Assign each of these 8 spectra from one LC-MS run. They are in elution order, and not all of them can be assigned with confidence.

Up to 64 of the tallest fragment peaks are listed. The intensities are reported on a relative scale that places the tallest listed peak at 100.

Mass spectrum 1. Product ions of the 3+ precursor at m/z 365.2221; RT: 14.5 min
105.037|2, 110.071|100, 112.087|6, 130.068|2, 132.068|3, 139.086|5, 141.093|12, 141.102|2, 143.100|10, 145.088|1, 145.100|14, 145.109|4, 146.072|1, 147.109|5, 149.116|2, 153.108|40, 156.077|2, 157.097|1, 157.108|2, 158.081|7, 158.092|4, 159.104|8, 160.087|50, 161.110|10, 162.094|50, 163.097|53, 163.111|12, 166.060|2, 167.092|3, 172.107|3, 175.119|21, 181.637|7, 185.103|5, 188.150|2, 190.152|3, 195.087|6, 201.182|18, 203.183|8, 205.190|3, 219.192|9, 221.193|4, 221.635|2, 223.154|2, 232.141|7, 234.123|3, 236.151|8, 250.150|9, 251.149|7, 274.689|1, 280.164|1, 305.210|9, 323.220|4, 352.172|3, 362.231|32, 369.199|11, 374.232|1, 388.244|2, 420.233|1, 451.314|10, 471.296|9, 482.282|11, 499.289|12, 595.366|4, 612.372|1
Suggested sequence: (itraq8)-GHLIHGR, 98%
Modified residues: an iTRAQ 8-plex tag on the N-terminus; Calculated monoisotopic mass: 1092.6459 Da; Precursor mass error: -1.3 ppm; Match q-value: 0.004; Protein match: Acid ceramidase (ASAH1, Q13510)
Peaks accounted for: 110.071: imm(H) | 112.087: imm(R-NH3) | 157.108: y1-H2O | 158.092: y1-NH3 | 175.119: y1 | 185.103: y3 2+ | 232.141: y2 | 250.150: b2 2+ | 305.210: whole tag | 352.172: y3-NH3 | 362.231: b1 | 369.199: y3 | 471.296: a2 | 482.282: y4 | 499.289: b2 | 595.366: y5 | 612.372: b3

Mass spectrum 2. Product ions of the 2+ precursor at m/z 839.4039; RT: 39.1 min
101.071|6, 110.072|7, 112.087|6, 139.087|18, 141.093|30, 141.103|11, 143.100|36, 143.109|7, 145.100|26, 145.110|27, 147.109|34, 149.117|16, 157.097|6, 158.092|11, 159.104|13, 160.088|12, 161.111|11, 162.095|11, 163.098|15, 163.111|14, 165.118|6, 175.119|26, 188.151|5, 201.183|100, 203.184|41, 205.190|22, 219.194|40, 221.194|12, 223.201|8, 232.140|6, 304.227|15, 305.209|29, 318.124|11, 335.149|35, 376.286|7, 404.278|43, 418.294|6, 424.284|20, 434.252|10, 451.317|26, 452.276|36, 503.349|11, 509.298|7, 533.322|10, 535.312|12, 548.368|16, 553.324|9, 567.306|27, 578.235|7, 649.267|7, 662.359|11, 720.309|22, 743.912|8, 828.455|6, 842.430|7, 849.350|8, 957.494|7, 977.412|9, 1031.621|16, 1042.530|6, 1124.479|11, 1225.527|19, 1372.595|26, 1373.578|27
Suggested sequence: (itraq8)-FTFQEAANEC(cam)R via the M+1 peak, 99%
Modified residues: an iTRAQ 8-plex tag on the N-terminus and carbamidomethylation on C10; Calculated monoisotopic mass: 1675.7931 Da; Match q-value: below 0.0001; Protein match: Aggrecan core protein (ACAN, P16112)
Peaks accounted for: 101.071: imm(Q) | 112.087: imm(R-NH3) | 158.092: y1-NH3 | 175.119: y1 | 318.124: y2-NH3 | 335.149: y2 | 424.284: a1 | 452.276: b1 | 535.312: b2-H2O | 553.324: b2 | 578.235: y4 | 649.267: y5 | 720.309: y6 | 828.455: b4 | 849.350: y7 | 957.494: b5 | 977.412: y8 | 1124.479: y9 | 1225.527: y10

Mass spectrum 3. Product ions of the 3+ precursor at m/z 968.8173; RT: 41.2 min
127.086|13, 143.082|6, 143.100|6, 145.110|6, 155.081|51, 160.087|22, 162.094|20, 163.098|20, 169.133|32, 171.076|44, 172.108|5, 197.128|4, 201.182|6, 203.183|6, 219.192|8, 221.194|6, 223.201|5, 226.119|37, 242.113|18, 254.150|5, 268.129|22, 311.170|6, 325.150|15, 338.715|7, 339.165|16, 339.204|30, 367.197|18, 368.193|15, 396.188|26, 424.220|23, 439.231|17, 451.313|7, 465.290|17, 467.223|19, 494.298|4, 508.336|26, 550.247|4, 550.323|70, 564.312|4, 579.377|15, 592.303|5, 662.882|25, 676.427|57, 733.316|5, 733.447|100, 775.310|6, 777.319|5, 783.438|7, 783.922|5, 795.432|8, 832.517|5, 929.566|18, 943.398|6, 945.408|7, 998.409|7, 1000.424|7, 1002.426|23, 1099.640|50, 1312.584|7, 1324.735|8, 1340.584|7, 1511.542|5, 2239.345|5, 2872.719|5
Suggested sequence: (itraq8)-GENGSP(ox)GAP(ox)GAP(ox)GHP(ox)GPP(ox)GPVGPAGK(itraq8), 25%
Peaks accounted for: 226.119: internal GPA | 242.113: internal P(ox)GA | 254.150: internal GPV | 268.129: internal P(ox)GP | 311.170: internal GPVG | 325.150: internal GPP(ox)G | 338.715: y4 2+ | 367.197: internal P(ox)GPV | 424.220: internal P(ox)GPVG | 451.313: y1 | 465.290: y7 2+ | 508.336: y2 | 550.323: y9 2+ | 579.377: y3 | 676.427: y4 | 733.447: y5 | 832.517: y6 | 929.566: y7 | 1099.640: y9

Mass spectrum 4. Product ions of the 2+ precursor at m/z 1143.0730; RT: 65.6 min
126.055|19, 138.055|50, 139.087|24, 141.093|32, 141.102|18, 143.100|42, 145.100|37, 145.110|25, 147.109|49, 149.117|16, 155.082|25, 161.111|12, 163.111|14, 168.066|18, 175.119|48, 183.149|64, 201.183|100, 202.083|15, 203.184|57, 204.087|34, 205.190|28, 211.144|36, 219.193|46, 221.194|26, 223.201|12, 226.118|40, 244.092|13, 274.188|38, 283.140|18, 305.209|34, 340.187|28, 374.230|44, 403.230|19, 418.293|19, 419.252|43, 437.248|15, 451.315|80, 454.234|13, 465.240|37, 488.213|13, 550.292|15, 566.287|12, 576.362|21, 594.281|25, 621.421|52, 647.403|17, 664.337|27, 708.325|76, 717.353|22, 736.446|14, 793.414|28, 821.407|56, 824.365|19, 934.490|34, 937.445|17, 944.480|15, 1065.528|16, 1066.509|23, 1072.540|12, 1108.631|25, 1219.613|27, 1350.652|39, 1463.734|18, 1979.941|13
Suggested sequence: (itraq8)-C(cam)ENLIMFQNLANEEVR via the M+1 peak, 99%
Modified residues: an iTRAQ 8-plex tag on the N-terminus and carbamidomethylation on C1; Calculated monoisotopic mass: 2283.1294 Da; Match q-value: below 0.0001; Protein match: Matrilin-2 (MATN2, O00339)
Peaks accounted for: 175.119: y1 | 274.188: y2 | 403.230: y3 | 437.248: a1 | 465.240: b1 | 566.287: a2 | 594.281: b2 | 708.325: b3 | 717.353: y6 | 793.414: a4 | 821.407: b4 | 934.490: b5 | 944.480: y8 | 1065.528: b6 | 1072.540: y9 | 1219.613: y10 | 1350.652: y11 | 1463.734: y12

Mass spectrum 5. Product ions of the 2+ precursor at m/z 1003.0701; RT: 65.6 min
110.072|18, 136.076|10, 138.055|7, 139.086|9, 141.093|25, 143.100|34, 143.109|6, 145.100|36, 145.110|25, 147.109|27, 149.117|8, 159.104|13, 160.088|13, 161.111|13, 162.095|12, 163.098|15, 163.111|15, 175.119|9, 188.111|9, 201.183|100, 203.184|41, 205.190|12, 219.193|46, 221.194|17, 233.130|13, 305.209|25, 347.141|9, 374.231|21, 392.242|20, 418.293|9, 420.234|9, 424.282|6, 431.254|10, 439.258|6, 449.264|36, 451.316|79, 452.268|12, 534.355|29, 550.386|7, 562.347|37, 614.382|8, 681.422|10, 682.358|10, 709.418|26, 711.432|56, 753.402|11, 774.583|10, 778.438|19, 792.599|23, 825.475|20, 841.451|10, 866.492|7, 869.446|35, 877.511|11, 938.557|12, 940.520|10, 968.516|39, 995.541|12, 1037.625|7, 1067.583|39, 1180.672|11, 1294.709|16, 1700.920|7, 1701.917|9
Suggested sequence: (itraq8)-SGLFC(cam)VVINPYK(itraq8), 99%
Modified residues: an iTRAQ 8-plex tag on the N-terminus, carbamidomethylation on C5 and an iTRAQ 8-plex tag on K12; Calculated monoisotopic mass: 2004.1328 Da; Precursor mass error: -3.6 ppm; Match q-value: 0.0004
Peaks accounted for: 136.076: imm(Y) | 392.242: b1 | 431.254: b2-H2O | 449.264: b2 | 451.316: y1 | 534.355: a3 | 562.347: b3 | 614.382: y2 | 681.422: a4 | 709.418: b4 | 711.432: y3 | 825.475: y4 | 841.451: a5 | 869.446: b5 | 938.557: y5 | 940.520: a6 | 968.516: b6 | 1037.625: y6 | 1067.583: b7 | 1180.672: b8 | 1294.709: b9

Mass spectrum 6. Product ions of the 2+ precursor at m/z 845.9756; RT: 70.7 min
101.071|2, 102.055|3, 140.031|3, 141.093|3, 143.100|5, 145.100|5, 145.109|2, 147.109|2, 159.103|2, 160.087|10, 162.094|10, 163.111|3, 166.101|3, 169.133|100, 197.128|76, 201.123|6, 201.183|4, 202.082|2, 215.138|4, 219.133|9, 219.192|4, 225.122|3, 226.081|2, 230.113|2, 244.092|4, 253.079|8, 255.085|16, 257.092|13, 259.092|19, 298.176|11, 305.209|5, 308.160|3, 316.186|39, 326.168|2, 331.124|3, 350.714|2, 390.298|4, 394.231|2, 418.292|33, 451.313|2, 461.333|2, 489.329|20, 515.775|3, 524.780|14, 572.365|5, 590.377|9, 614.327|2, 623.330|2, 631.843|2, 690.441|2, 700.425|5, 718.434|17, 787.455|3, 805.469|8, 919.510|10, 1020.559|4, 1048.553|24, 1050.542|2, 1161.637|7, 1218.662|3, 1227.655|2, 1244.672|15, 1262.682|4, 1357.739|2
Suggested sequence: (itraq8)-LATQSNEITIPVT, 99%
Modified residues: an iTRAQ 8-plex tag on the N-terminus; Calculated monoisotopic mass: 1689.9456 Da; Precursor mass error: -5.3 ppm; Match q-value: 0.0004; Protein match: Heat shock protein beta-1 (HSPB1, P04792)
Peaks accounted for: 101.071: imm(Q) | 102.055: y1-H2O | 201.123: y2-H2O | 219.133: y2 | 298.176: y3-H2O | 305.209: whole tag | 316.186: y3 | 331.124: internal SNE | 390.298: a1 | 418.292: b1 | 461.333: a2 | 489.329: b2 | 572.365: b3-H2O | 590.377: b3 | 690.441: a4 | 700.425: b4-H2O | 718.434: b4 | 787.455: b5-H2O | 805.469: b5 | 919.510: b6 | 1020.559: a7 | 1048.553: b7 | 1161.637: b8 | 1244.672: b9-H2O | 1262.682: b9

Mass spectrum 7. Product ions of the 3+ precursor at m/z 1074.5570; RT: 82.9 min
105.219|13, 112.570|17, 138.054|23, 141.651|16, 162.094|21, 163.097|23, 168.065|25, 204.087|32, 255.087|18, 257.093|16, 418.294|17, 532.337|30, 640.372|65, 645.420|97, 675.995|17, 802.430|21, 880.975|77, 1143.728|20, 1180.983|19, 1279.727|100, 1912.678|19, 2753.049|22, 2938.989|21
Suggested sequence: (itraq8)-INLPPSTGC(cam)GC(cam)PPGTEPPVLASEVQALR, 60%
Peaks accounted for: 418.294: b1 | 532.337: b2 | 640.372: y12 2+ | 645.420: b3 | 802.430: y7 | 880.975: y17 2+ | 1279.727: y12

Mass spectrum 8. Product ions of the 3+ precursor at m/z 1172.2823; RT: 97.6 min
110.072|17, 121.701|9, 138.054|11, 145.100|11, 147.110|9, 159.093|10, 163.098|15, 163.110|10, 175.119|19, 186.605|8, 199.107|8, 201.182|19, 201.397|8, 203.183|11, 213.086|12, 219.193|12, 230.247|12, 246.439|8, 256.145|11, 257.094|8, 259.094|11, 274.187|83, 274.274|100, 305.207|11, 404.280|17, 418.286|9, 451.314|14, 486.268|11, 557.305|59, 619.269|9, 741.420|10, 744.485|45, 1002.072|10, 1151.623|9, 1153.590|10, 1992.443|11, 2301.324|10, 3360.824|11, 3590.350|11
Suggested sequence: (itraq8)-VINLPLDSMAAPWETGDTFPDVVAIAPDVR via the M+1 peak, 90%
Modified residues: an iTRAQ 8-plex tag on the N-terminus; Calculated monoisotopic mass: 3512.8168 Da; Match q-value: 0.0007; Protein match: N-acetylmuramoyl-L-alanine amidase (PGLYRP2, Q96PD5)
Peaks accounted for: 159.093: imm(W) | 175.119: y1 | 274.187: y2 | 404.280: b1 | 486.268: y4 | 557.305: y5 | 741.420: y7 | 744.485: b4 | 1151.623: y11

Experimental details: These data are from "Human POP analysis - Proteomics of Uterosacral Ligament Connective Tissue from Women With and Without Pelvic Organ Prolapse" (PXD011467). The specimen is from Homo sapiens. The sample: material: uterosacral ligament connective tissue. Proteolysis was carried out with trypsin. For these measurements the instrument was Q Exactive.